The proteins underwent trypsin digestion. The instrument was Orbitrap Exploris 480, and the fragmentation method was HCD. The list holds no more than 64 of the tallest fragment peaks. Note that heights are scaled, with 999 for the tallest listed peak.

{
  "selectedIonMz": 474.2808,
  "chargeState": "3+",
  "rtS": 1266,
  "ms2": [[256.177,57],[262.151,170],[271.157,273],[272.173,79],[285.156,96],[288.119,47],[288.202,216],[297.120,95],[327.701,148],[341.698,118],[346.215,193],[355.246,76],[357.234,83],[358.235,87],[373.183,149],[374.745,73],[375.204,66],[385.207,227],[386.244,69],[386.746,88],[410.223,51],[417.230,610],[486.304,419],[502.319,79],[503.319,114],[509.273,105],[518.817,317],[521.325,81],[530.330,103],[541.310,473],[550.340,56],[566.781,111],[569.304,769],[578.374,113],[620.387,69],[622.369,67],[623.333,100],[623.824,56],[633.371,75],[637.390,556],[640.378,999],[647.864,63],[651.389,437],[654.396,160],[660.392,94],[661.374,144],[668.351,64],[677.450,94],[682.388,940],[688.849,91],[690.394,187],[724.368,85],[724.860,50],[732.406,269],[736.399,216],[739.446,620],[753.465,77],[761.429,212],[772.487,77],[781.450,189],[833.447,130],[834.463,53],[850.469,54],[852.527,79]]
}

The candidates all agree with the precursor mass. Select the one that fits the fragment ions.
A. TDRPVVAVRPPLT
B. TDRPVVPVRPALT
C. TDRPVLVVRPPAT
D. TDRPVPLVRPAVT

The answer is C. Matching b and y ions: 7 for A, 7 for B, 15 for C and 6 for D.

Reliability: almost certain
Annotation: 256.177 = int(VR), 262.151 = y5-H2O(2+), 271.157 = y5(2+), 285.156 = b5(2+), 341.698 = b6(2+), 355.246 = int(VVR), 373.183 = b3, 385.207 = y4, 518.817 = b9(2+), 541.310 = y5, 569.304 = b5, 622.369 = y6-H2O, 640.378 = y6, 651.389 = b12(2+), 654.396 = a6, 660.392 = y12(2+), 682.388 = b6, 739.446 = y7, 753.465 = a7, 781.450 = b7, 852.527 = y8